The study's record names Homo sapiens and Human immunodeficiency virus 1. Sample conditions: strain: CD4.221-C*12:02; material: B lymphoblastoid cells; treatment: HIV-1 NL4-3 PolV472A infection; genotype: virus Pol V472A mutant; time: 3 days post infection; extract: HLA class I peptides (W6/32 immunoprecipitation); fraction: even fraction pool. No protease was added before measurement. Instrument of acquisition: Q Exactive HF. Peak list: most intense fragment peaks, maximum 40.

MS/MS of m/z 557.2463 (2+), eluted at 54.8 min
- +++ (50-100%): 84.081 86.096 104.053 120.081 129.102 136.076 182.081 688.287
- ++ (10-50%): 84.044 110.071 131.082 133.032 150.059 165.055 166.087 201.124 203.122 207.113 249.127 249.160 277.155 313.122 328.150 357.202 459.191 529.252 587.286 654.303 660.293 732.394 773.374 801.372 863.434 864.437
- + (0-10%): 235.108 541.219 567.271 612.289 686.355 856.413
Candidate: FSNAHMIMY
Estimated probability: 0.98
Mods: none
Error: -0.2 ppm
Share of listed intensity explained: 55%
From protein: Beta/gamma crystallin domain-containing protein 1 (CRYBG1, Q9Y4K1)
Location: 1724-1732
Observed mass: 1112.478 Da
Interpreted peaks: 182.081 [y1], 313.122 [y2], 235.108 [b2], 688.287 [b6], 801.372 [b7], 207.113 [a2], 660.293 [a6], 773.374 [a7], 86.096 [imm L/I], 104.053 [imm M], 110.071 [imm H], 120.081 [imm F], 136.076 [imm Y]